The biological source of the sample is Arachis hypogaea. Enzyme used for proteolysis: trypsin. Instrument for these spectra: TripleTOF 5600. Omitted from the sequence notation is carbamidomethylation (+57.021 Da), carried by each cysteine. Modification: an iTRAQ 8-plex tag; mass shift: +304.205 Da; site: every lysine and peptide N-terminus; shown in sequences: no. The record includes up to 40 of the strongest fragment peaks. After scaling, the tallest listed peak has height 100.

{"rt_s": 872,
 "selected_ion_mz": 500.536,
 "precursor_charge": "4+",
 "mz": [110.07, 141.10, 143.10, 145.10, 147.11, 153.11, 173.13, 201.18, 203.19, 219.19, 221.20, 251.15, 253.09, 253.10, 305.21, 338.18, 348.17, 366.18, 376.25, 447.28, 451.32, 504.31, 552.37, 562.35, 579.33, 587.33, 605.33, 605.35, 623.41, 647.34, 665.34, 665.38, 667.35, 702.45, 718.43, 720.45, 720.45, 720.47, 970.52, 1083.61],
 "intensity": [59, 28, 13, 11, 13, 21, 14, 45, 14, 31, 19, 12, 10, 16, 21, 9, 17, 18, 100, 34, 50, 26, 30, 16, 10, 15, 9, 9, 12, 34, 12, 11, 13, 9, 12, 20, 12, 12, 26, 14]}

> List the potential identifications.
#1 AQTIHDLHSLQK: almost certain, 99%

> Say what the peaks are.
mz,ion
110.07,immonium H
305.21,cleaved tag
366.18,internal-IHD
376.25,b1
451.32,y1
504.31,b2
562.35,y2-NH3
587.33,b3-H2O
605.35,b3
718.43,b4
970.52,b6
1083.61,b7

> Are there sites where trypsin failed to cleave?
No, none.